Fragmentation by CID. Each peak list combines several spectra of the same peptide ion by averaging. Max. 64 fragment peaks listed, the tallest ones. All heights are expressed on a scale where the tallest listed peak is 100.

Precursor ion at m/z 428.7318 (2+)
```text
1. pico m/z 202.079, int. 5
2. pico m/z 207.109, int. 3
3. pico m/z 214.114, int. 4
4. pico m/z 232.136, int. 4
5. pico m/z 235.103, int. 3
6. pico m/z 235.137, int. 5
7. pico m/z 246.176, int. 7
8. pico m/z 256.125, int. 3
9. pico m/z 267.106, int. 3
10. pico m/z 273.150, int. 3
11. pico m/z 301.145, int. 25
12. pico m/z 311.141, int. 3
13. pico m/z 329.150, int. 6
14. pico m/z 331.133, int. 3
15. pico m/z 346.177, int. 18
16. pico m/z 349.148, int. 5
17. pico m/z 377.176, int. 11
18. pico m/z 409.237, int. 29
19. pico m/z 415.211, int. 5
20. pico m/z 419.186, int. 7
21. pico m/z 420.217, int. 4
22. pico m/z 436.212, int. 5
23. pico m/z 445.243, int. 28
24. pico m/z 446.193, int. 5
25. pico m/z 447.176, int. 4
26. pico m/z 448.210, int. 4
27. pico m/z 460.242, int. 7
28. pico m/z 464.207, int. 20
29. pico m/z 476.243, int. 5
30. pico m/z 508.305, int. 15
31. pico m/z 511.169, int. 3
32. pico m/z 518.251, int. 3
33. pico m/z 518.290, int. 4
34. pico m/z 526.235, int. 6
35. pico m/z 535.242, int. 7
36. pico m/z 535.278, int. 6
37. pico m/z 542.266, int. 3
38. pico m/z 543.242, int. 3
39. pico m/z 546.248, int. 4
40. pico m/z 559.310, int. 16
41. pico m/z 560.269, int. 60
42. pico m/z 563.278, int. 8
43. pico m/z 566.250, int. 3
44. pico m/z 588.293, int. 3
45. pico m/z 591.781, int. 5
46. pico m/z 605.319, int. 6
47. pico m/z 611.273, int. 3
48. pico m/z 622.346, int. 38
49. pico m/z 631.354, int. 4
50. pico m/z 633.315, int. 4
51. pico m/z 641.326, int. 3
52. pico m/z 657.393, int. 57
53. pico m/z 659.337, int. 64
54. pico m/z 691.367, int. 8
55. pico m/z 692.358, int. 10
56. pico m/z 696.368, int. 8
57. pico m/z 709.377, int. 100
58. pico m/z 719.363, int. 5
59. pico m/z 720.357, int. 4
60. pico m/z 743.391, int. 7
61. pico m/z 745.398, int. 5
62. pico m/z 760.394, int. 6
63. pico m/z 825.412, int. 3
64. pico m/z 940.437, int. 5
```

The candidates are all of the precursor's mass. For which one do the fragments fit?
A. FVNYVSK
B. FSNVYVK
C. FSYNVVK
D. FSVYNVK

It's B: FSNVYVK.

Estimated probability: 98%
Matched peaks: 246.176 is y2, 409.237 is y3, 508.305 is y4, 622.346 is y5, 709.377 is y6, 235.103 is b2, 349.148 is b3, 448.210 is b4, 611.273 is b5, 605.319 is y5-NH3, 691.367 is y6-H2O, 692.358 is y6-NH3, 331.133 is b3-H2O, 207.109 is a2, 420.217 is p-NH3 2+, 301.145 is int SNV, 377.176 is int NVY, 464.207 is int SNVY, 476.243 is int NVYV